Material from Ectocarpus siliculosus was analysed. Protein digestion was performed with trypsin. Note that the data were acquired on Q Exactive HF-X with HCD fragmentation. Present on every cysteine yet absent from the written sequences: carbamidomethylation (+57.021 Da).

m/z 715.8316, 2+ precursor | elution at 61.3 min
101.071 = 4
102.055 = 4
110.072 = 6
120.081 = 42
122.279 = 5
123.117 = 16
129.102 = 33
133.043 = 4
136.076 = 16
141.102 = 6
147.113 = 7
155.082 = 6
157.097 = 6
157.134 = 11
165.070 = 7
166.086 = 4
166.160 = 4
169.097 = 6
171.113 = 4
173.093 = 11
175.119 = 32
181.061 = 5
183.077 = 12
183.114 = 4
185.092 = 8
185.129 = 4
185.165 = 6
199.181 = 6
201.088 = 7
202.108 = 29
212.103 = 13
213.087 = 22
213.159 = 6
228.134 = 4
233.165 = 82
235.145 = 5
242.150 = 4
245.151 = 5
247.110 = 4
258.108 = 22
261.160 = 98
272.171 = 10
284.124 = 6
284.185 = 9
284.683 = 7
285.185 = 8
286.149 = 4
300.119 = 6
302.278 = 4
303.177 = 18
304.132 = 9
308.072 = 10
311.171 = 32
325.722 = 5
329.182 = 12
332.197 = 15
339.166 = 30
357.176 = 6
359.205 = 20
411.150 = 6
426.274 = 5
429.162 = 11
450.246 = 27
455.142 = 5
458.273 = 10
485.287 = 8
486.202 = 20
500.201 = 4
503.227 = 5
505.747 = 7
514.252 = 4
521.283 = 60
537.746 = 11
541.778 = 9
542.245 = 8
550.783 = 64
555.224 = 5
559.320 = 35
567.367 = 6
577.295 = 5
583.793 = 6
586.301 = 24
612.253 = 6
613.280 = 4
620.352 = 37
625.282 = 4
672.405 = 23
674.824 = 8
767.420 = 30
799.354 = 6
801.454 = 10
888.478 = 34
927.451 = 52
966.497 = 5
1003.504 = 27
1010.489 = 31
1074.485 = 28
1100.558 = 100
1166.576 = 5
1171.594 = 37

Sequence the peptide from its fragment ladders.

Taking the precursor at m/z 715.8316 with its charge of 2+, we get a neutral mass of 1429.649 Da.

Beginning at water plus a proton (19.018), read the y ions from the C-terminus:
y1 175.119: +156.101 = R
y2 303.177: +128.058 = Q
y3 450.246: +147.069 = F
y4 521.283: +71.037 = A
y5 620.352: +99.069 = V
y6 767.420: +147.068 = F
y7 927.451: +160.031 = C(+57.02)
y8 1074.485: +147.034 = M(+15.99)
From the final y ion to the whole peptide (MH+): 356.17 = a gap, not read here

We read the b series from the N-terminus, starting from a proton (1.007):
b2 201.088: +200.081 = a gap that fits A + E (order open)
b3 258.108: +57.020 = G
b4 357.176: +99.068 = V

That gives {200.081}GVM[Oxidation]CFVAFQR; these steps do not settle the rest.

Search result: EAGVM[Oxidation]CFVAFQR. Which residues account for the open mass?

EA weighs 200.080, for the gap of 200.081.
Total: 1429.648 Da calculated, 1429.649 Da from the precursor.

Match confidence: 0.99
Peak assignments: immonium Q = 101.07 | a1 = 102.06 | immonium F = 120.08 | immonium C(cam) = 133.04 | a2 = 173.09 | y1 = 175.12 | b2-H2O = 183.08 | b2 = 201.09 | int AGV = 228.13 | b3 = 258.11 | y2-NH3 = 286.15 | y2 = 303.18 | int GVM[Oxidation] = 304.13 | a4 = 329.18 | b4-H2O = 339.17 | b4 = 357.18 | y3 = 450.25 | int M[Oxidation]CF = 455.14 | b5-H2O = 486.20 | y8-CH4SO^2 = 505.75 | y4 = 521.28 | y8^2 = 537.75 | y5 = 620.35 | y6 = 767.42 | y7 = 927.45 | y8-CH4SO = 1010.49 | y8 = 1074.49 | y10-CH4SO = 1166.58
Likely also present: FLAPDSEITVSPR (2+, m/z 716.38): b2 = 261.16 | y2 = 272.17 | b3 = 332.20 | y3 = 359.21 | y4 = 458.27 | y5 = 559.32 | y6 = 672.41 | y8 = 888.48 | y9 = 1003.50 | y10 = 1100.56 | y11 = 1171.59